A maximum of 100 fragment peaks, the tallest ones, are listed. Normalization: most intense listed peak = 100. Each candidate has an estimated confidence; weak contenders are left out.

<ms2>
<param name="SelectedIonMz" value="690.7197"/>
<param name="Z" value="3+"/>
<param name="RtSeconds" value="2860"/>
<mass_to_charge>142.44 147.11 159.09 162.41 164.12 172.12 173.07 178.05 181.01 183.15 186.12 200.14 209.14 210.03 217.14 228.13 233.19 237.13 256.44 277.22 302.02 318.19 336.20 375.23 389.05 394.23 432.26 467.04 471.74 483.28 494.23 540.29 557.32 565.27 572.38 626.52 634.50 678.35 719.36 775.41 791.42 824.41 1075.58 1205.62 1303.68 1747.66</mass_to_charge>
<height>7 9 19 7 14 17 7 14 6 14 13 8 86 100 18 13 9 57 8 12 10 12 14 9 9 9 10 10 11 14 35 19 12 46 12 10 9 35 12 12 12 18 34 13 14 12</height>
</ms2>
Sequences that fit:
* HVVFGKVVEGLNIIASMEK	99%
Mods: none | Theoretical neutral mass: 2069.1343 Da | Precursor error: +1.4 ppm | Cleavages seen: 11 of 18 | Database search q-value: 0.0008 | Taxon: Salmo salar | Measured neutral mass: 2069.137 Da
Fragment ions:
mz,ion
147.11,y1
494.23,y4
565.27,y5
678.35,y6
791.42,y7
1075.58,y10
1303.68,y12
237.13,b2
336.20,b3
483.28,b4
540.29,b5
318.19,b3-H2O
375.23,b7-H2O^2+
209.14,a2
186.12,internal GK
200.14,internal LN-CO
228.13,internal LN
432.26,internal VFGK

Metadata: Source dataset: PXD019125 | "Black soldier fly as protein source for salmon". Sample organism: Salmo salar. Sample details: material: skin mucus; time: 7 weeks of feeding. Digested with trypsin. Run on Q Exactive, fragmented with HCD.